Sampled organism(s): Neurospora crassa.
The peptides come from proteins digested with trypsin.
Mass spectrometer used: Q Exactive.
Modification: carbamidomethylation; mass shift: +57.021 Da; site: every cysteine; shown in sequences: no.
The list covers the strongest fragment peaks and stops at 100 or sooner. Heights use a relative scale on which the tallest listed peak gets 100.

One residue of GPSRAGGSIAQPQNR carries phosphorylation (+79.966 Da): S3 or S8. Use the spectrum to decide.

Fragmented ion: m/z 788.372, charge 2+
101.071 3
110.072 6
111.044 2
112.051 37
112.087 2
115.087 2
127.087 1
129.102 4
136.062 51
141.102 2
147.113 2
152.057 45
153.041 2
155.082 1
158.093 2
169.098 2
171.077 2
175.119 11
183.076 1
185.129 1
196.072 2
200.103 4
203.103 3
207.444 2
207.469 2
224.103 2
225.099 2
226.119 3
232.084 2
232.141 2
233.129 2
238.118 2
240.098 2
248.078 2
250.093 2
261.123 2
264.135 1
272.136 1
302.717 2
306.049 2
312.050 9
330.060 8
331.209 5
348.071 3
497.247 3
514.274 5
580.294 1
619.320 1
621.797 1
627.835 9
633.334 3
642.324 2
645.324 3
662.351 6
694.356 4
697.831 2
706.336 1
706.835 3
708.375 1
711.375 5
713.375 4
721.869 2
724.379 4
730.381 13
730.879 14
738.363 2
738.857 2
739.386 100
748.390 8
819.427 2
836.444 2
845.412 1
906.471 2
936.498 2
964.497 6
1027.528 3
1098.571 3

Take y12++ at 627.835, y10 at 1027.528 and y11 at 1098.571: this evidence fits S3 and not S8. The site turns out to be S3: GPS[+79.9663]RAGGSIAQPQNR.

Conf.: 99%
Ion assignments: immonium Q = 101.071, immonium R-NH3 = 112.087, a2 = 127.087, b2 = 155.082, y1-NH3 = 158.093, y1 = 175.119, b3-H3PO4 = 224.103, y2-NH3 = 272.136, y4-NH3 = 497.247, y4 = 514.274, y12-NH3++ = 619.320, y12++ = 627.835, y5 = 642.324, y13-H3PO4++ = 662.351, y6 = 713.375, parent-H3PO4++ = 739.386, b10-H3PO4 = 836.444, b11-H3PO4 = 964.497, y10 = 1027.528, y11 = 1098.571